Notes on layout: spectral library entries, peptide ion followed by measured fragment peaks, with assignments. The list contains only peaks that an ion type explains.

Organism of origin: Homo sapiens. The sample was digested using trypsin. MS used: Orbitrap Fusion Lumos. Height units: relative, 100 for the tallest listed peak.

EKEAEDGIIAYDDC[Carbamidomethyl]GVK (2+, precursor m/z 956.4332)
(240.134 43) <b2-H2O>
(258.147 23) <b2>
(387.187 23) <b3>
(463.232 33) <y4>
(578.271 100) <y5>
(684.281 23) <b6-H2O>
(856.351 52) <y7>
(927.380 69) <y8>
(1040.474 73) <y9>
(1210.592 34) <y11>
(1325.594 22) <y12>
(1326.600 27) <y12+i>
Match confidence: secure, 99%